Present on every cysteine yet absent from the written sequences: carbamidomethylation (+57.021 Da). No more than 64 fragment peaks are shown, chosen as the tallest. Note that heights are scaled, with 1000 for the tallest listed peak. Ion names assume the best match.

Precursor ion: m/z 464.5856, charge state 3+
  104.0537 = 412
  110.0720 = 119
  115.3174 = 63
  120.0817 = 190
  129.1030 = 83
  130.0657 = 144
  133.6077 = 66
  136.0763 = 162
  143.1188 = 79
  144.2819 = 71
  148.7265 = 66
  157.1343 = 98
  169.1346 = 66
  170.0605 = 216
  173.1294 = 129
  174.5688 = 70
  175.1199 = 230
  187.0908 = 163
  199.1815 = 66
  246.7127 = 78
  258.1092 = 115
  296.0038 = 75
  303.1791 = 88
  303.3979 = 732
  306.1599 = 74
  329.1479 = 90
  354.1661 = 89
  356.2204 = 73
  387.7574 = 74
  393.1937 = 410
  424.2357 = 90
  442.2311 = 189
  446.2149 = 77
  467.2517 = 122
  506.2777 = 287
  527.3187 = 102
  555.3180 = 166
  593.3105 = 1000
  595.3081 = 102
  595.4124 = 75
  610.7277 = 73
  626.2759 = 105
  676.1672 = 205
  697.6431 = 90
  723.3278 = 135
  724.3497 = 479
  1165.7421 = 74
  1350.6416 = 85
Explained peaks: 175.1199 [y1 +R], 306.1599 [y2 +M], 393.1937 [y3 +S], 506.2777 [y4 +L], 593.3105 [y5 +S], 724.3497 [y6 +M], 442.2311 [b4], 555.3180 [b5 +L], 354.1661 [y6-17(2+)], 467.2517 [y8-17(2+)], 595.3081 [y10-18(2+)], 157.1343 [a2], 527.3187 [a5], 258.1092 [int. QE], 329.1479 [int. AQE], 356.2204 [int. ELL], 104.0537 [imm M]
Candidates, best first: {"LAQELLMSLSMR": "99%"}
Monoisotopic mass: 1390.7312 Da
Precursor error: +2.7 ppm
Backbone bonds with an ion: 8 of 11
From protein: Delta-1-pyrroline-5-carboxylate synthase (P5CS, Q9VNW6)
Residues: 113-124
Organism: Drosophila melanogaster
Measured neutral mass: 1390.735 Da
Residues whose order the peaks leave open: L1-E4

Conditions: The sample under study is from Drosophila melanogaster. The protease here was trypsin. How were the ions fragmented? By HCD.